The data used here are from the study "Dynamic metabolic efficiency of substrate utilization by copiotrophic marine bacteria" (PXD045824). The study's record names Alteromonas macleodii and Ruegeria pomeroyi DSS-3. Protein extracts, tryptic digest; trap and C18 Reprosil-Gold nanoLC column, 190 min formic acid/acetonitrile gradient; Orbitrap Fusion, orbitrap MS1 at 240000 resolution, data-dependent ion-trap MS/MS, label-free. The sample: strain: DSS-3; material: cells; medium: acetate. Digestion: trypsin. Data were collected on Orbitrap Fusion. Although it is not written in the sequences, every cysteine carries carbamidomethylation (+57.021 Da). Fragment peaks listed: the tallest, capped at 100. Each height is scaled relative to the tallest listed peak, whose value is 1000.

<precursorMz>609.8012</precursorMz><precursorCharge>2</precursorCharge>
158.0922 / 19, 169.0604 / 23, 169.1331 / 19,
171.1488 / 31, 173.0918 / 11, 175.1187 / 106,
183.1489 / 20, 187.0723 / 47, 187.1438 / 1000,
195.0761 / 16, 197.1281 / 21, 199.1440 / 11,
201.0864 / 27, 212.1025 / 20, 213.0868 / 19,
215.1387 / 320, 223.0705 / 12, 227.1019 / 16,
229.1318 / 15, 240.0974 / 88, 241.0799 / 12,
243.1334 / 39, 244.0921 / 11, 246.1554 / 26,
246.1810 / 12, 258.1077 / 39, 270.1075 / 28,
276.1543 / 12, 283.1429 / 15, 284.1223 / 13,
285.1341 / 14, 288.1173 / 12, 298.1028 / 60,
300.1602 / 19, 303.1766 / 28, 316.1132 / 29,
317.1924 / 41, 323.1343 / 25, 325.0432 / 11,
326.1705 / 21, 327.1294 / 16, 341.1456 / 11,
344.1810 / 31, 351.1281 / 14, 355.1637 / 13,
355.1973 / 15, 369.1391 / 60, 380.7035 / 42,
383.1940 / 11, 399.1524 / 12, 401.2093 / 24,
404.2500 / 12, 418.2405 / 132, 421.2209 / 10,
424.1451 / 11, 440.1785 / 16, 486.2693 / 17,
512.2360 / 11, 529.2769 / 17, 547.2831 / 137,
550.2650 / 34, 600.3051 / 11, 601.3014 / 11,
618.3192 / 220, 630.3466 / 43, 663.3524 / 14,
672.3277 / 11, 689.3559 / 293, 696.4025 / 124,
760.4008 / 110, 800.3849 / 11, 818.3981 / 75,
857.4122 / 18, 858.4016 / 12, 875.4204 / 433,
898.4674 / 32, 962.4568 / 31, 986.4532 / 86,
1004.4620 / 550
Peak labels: {"187.1438": "a2", "1004.4620": "y10", "875.4204": "y9", "215.1387": "b2", "689.3559": "y7", "618.3192": "y6", "547.2831": "y5", "418.2405": "y4", "175.1187": "y1", "240.0974": "internal GEA-H2O", "986.4532": "y10-H2O", "818.3981": "y8", "298.1028": "internal EGE-H2O", "187.0723": "internal EG", "317.1924": "y3", "243.1334": "internal LE", "258.1077": "internal GEA", "344.1810": "b3", "316.1132": "internal EGE", "201.0864": "internal EA", "246.1554": "y2", "169.0604": "internal EG-H2O", "197.1281": "b2-H2O", "326.1705": "b3-H2O", "158.0922": "y1-NH3", "857.4122": "y9-H2O", "529.2769": "y5-H2O", "229.1318": "y2-NH3", "858.4016": "y9-NH3", "173.0918": "internal TA", "512.2360": "b5-H2O", "800.3849": "y8-H2O", "600.3051": "y6-H2O", "383.1940": "b4-H2O"}
Proposed sequence: TLEGEAAETAAR
Chance of being right: 99%
Chemical formula: C49H83N15O21
Precursor mass error: -0.8 ppm
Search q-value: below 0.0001
Protein match: Cytidylate kinase (cmk, Q5LLM6)
Position in protein: 44-55
Taxon: Ruegeria pomeroyi
Neutral mass: 1217.588 Da
Order not shown by the fragments: T1-L2